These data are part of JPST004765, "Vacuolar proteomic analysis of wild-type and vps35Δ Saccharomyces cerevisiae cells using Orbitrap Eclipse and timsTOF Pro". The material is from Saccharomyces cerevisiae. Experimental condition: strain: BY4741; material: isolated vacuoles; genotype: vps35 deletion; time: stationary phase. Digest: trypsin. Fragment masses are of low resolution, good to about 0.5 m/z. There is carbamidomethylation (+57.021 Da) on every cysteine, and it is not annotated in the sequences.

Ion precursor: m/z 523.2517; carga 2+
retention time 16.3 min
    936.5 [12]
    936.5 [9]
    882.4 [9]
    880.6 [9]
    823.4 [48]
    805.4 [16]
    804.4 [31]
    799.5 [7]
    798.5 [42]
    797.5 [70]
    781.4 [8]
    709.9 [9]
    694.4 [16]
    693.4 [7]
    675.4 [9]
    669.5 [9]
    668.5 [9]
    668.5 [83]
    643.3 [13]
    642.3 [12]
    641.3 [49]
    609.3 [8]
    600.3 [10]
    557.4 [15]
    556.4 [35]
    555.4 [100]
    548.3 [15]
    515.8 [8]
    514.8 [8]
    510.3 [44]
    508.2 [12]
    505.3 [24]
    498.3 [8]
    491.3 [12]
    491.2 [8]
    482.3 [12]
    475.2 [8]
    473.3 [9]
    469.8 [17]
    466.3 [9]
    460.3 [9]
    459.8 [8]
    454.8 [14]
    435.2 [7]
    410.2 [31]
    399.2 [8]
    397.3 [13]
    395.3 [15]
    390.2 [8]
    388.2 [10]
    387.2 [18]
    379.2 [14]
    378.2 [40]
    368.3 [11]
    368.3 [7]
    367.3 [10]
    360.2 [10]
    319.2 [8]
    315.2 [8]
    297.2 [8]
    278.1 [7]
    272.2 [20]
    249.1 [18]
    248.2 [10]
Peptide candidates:
1. QLYMDFTK | 0.99
Mods: none; Share of listed intensity explained: 18%; Backbone bonds with an ion: 5 of 7; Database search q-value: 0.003
Annotated peaks: 248.2 (y2+), 387.2 (b3-H2O+), 395.3 (y3+), 510.3 (y4+), 641.3 (y5+), 642.3 (y5+ 13C), 781.4 (b6-NH3+), 804.4 (y6+), 805.4 (y6+ 13C), 882.4 (b7-NH3+)